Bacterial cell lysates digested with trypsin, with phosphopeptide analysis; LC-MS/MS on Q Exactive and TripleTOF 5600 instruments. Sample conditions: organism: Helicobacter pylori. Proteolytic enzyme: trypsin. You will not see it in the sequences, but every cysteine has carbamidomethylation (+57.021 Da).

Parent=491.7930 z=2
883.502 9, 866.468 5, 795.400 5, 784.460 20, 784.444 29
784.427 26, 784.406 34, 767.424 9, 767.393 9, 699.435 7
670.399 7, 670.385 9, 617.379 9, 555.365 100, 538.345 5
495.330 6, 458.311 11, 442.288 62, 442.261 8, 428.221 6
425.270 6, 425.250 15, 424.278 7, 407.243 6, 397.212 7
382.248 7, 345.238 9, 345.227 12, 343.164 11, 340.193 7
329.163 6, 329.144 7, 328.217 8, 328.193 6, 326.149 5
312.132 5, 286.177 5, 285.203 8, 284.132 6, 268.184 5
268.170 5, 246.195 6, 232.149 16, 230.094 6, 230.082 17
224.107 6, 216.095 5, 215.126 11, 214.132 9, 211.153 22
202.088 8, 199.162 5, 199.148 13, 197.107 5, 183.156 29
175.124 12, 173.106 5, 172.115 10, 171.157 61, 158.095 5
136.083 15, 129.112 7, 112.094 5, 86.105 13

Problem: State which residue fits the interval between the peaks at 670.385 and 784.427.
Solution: The residue mass of asparagine (N) is 114.043, which matches the gap of 114.042.

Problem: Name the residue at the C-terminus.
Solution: Arginine (R).

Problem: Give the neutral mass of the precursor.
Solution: The calculation (m/z − 1.00728) × 2 returns 981.571 Da.

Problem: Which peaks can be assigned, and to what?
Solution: 555.37 -> y5; 442.29 -> y4; 784.43 -> y7; 425.25 -> y4-NH3; 199.15 -> b2; 345.23 -> y3; 343.16 -> internal-NDL; 670.39 -> y6; 767.39 -> y7-NH3; 883.50 -> y8; 214.13 -> y2-H2O; 442.26 -> y8^2; 428.22 -> b4; 328.19 -> y3-NH3; 538.35 -> y5-NH3; 158.10 -> y1-NH3; 268.17 -> internal-PLG; 866.47 -> y8-NH3

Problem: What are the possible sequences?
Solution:
* VVNDLPLGR: 99%

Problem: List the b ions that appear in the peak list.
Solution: b2 and b4.

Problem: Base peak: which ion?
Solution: The ion y5 gives the peak at m/z 555.365; it corresponds to the last 5 residues (LPLGR), charge 1+.